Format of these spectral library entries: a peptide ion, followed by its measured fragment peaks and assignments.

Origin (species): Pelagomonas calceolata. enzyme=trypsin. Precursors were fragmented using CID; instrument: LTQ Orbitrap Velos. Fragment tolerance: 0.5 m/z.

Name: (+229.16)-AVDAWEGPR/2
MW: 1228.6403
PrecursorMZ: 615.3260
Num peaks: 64
230.12 35 y4++
255.10 15 y2-NH3
273.29 7 a1
301.22 14 b1
312.09 12
329.18 49 y3
362.19 27
376.29 9
390.21 35
391.11 8
400.31 12 b2
416.41 7
514.17 10
515.32 100 b3
516.31 25 b3 isotope
529.36 9
551.09 7
558.35 9 a4
565.60 7
569.10 10
583.89 7
584.69 6
586.34 35 b4
587.36 13 b4 isotope
628.39 7
644.56 9
664.15 8
699.44 22
700.43 9
715.38 91 y6
716.37 34 y6 isotope
717.57 11
744.46 10 a5
745.33 8
772.38 22 b5
773.41 12 b5 isotope
808.70 10
812.41 20 y7-H2O
813.54 10 y7-H2O isotope
822.90 8
830.38 8 y7
838.51 58
839.55 33
840.51 8
842.83 7
843.77 6
844.52 25
845.37 17
846.39 8
901.46 48 b6
902.46 26 b6 isotope
903.62 7
929.44 12 y8
956.62 10
957.56 8
958.52 13 b7
998.63 8
1000.51 8
1070.59 20
1071.56 26
1072.58 32
1073.57 26
1074.60 9
1075.58 9
Confidence: 99%

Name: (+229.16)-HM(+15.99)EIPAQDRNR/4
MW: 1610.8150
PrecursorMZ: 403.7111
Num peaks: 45
170.06 1
184.17 1
223.13 2 y3++
225.65 1
230.14 1
234.50 1
248.16 2
257.62 3 b2++
286.29 7
290.21 5
308.11 3
322.27 20 b3++
323.27 1
324.03 1
333.03 4
339.23 1
346.74 4
347.53 1
350.90 1
361.06 4
364.90 18
366.34 1
367.26 11 b1
368.29 2 b1 isotope
378.81 7 b4++
379.41 1
380.22 2
412.19 2
416.02 2
420.32 5
428.91 100 y7++
430.00 3
431.82 1
445.26 1
450.43 1
480.30 2
485.48 11 y8++
525.86 2
541.02 2
550.10 6
554.95 3
579.38 4
591.70 1
643.32 3 b3
644.33 1 b3 isotope
Confidence: 99%

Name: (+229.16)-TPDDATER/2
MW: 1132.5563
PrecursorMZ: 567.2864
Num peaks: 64
175.02 9 y1
230.08 8 y4-H2O++ or y4-NH3++
263.17 3
287.13 6
303.21 7 a1
314.11 4
331.18 15 b1
332.30 4
353.92 6
362.26 6
388.85 11
401.63 5
402.28 13 y7++
406.27 4
410.88 100
432.16 3
453.21 3
454.24 4
455.25 7
458.25 5 y4-H2O
459.26 2
471.08 5
476.24 52 y4
477.21 11 y4 isotope
481.86 3
499.28 3
502.74 4
514.36 3
518.32 4
521.28 6
522.43 5
524.08 3
525.27 3
530.81 6
531.84 4
534.69 3
536.22 10
537.72 3
538.69 2
543.29 23 b3
544.29 4 b3 isotope
591.31 27 y5
592.29 7 y5 isotope
609.29 3
614.32 4
640.37 2 b4-H2O
658.34 44 b4
659.36 10 b4 isotope
706.41 5
729.39 6 b5
730.48 2 b5 isotope
803.44 23 y7
804.40 8 y7 isotope
820.53 4
830.48 4 b6
940.49 3
941.46 4 b7-H2O
959.51 10 b7
960.45 3 b7 isotope
975.55 4
976.55 7
977.51 6
978.53 4
979.53 2
Confidence: 99%

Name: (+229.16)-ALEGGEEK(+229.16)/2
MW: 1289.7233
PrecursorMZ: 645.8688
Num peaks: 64
230.20 62
273.24 20 a1
301.24 48 b1
376.35 35 y1
377.38 14
386.31 21 a2
414.38 43 b2
452.06 25
480.60 15
505.39 43 y2
506.51 26
515.48 37 a3
538.15 14
543.44 72 b3
544.38 20 b3 isotope
545.45 19
559.27 22
560.28 15
566.24 18
568.31 20
581.74 14
587.21 19
592.73 39
595.89 14
596.99 19
598.41 16
600.40 30 b4
606.54 21
607.75 15
610.96 23
612.08 13
613.23 31
614.31 41
615.02 67
617.06 18
618.25 15
619.08 24
691.55 16 y4
748.47 94 y5
749.48 43 y5 isotope
758.57 13
785.45 19
786.58 44 b6
787.52 16 b6 isotope
788.85 14
807.64 16
859.52 22 y6-H2O
877.56 45 y6
879.47 26
887.66 17
889.87 23
915.75 17
916.76 22
933.71 15
990.69 39 y7
991.68 19 y7 isotope
1061.59 25
1115.70 15
1132.69 67
1133.69 100
1134.74 83
1135.76 45
1136.77 33
1137.77 20
Confidence: 99%

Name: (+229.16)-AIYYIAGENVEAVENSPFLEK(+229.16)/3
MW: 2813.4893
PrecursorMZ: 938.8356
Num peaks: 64
376.26 15 y1
414.22 6
430.28 5
466.82 4
505.39 9 y2
577.40 4 b3
612.61 5
618.58 8 y3
662.63 72 b10++
663.61 5
673.50 5
718.35 8
726.97 16 b11++
727.94 9
740.49 11 b4
754.00 10
762.48 36 b12++
763.20 17
812.34 27 b13++
853.63 32 b5
854.73 11 b5 isotope
861.67 4
862.60 58 y5
863.65 26 y5 isotope
899.63 4
949.69 13 y6
950.63 9 y6 isotope
968.21 8 b16-H2O++
969.21 4
977.42 100 b16++
978.43 12
981.77 5
1045.74 4 y7-H2O
1046.66 9 y7-NH3
1047.77 4 y7-NH3 isotope
1063.68 24 y7
1064.88 11 y7 isotope
1099.04 3 b18++
1099.97 5
1110.77 12 b8
1111.71 5 b8 isotope
1146.91 4 b19-H2O++
1174.73 6 y8-H2O
1175.74 11 y8-NH3
1176.65 8 y8-NH3 isotope
1192.75 22 y8
1193.71 10 y8 isotope
1220.39 9 b20++
1221.12 9
1224.69 7 b9
1225.78 6 b9 isotope
1274.76 5 y9-NH3
1291.90 5 y9
1323.86 11 b10
1324.91 6 b10 isotope
1345.89 5 y10-NH3
1452.88 7 b11
1454.08 6 b11 isotope
1523.94 5 b12
1525.09 4 b12 isotope
1623.20 9
1624.11 7
1867.19 4
1953.03 4 b16
Confidence: 99%

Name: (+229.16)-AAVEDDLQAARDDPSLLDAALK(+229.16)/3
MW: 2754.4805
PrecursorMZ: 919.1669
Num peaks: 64
376.30 3 y1
418.28 2
471.31 4
489.54 3 y2
531.35 4
560.50 4 y3
600.59 4 b4
631.50 16 y4
632.41 8 y4 isotope
715.46 8 b5
743.00 8 b12++
743.61 3
746.59 3 y5
764.74 4
770.48 7
771.42 3
792.31 5
800.74 100 b13++
801.69 17
804.47 14
805.47 4
806.34 2
829.45 3
830.49 16 b6
831.62 5 b6 isotope
847.51 16
848.50 9
859.56 3 y6
876.62 3
885.47 5
886.82 4
943.54 3 b7
964.18 19
990.52 14
991.58 8
992.50 2
998.87 3
1021.42 8
1022.59 3
1033.58 12
1034.52 7
1063.37 20 b18++
1064.43 4
1071.60 2 b8
1134.32 5
1142.99 3
1143.88 4
1156.77 43 y9
1157.79 23 y9 isotope
1158.78 5
1190.83 3 b21++
1192.98 3 y20++
1205.65 3
1228.50 4 y21++
1229.57 3
1272.00 3
1272.89 3
1290.72 4
1291.72 4
1299.73 9
1301.11 16
1306.73 2
1680.00 4
1681.05 3
Confidence: 99%